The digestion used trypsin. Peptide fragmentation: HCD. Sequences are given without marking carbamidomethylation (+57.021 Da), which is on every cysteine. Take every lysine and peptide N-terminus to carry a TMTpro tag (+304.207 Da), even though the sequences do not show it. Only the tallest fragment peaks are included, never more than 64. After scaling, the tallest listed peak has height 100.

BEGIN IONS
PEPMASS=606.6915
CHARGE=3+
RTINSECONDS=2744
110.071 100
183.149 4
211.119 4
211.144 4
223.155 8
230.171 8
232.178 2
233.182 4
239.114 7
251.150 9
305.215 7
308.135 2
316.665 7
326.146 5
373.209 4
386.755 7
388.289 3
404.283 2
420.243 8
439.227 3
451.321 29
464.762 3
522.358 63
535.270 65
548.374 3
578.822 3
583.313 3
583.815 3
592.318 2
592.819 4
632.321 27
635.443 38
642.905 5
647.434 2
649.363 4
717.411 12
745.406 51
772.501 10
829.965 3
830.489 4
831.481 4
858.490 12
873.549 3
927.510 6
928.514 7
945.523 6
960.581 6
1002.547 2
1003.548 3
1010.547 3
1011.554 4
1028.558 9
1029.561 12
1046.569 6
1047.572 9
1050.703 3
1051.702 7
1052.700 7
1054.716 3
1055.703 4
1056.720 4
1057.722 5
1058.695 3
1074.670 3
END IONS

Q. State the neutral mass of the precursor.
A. 1817.053 Da; that is (m/z − 1.00728) times 3.

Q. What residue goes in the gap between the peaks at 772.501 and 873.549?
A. The match is threonine (T): gap 101.048, residue mass 101.048.

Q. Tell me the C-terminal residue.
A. Residue: lysine (K).

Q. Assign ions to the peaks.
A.
y1 +K	451.321
y2 +A	522.358
y3 +L	635.443
y4 +H	772.501
y4 2+	386.755
y5 +T	873.549
y6 +S	960.581
b1 +D	420.243
b2 +D	535.270
b3 +P	632.321
b4 +I	745.406
b5 +I	858.490
b6 +S	945.523
b7 +T	1046.569
b8 2+ +H	592.318
b6-H2O	927.510
b7-H2O	1028.558
b8-H2O 2+	583.313
a4	717.411
internal-PI-CO	183.149
internal-TH-CO	211.119
internal-PI	211.144
internal-HL-CO	223.155
internal-TH	239.114
internal-HL	251.150
internal-STH-H2O	308.135
internal-STH	326.146
internal-ISTH	439.227
internal-PIISTH	649.363
imm. H	110.071
cleaved tag	305.215
b8-H2O 2+ M+1	583.815
b6-H2O M+1	928.514
b7-H2O M+1	1029.561

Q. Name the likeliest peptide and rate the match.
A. {"DDPIISTHLAK": "confident, 99%"}

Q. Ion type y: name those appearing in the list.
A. y1, y2, y3, y4, y5 and y6.